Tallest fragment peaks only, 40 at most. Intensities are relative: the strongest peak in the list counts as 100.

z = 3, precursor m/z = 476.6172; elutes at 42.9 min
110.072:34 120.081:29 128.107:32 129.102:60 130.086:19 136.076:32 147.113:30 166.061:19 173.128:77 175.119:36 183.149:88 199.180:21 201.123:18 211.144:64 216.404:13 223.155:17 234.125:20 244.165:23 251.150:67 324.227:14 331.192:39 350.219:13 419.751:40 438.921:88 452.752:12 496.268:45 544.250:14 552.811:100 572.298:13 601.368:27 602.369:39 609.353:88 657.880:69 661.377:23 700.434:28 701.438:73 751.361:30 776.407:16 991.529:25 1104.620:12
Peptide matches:
* LPLLSKDNRFPK | secure, 99%
Molecular formula: C66H110N18O17; Calculated mass: 1426.8296 Da; Mass error: +0.1 ppm; Intensity explained: 62%; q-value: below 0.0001; Residues the ladder does not order: N8-F10
Interpreted peaks: immonium F (120.08), y1-H2O (129.10), y1-NH3 (130.09), y1 (147.11), internal LS-CO (173.13), a2 (183.15), internal LS (201.12), b2 (211.14), y2 (244.17), b3 (324.23), y5++ (331.19), y11+++ (438.92), y7++ (452.75), y8++ (496.27), y9++ (552.81), y10++ (609.35), y11++ (657.88), y5 (661.38), y6 (776.41), y8 (991.53), y9 (1104.62)

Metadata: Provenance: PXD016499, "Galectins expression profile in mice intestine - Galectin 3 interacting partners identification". Organism: Mus musculus. Recorded for this sample: strain: C57BL/6; material: jejunum enterocytes. The proteins underwent trypsin digestion. Fragmentation was done with HCD.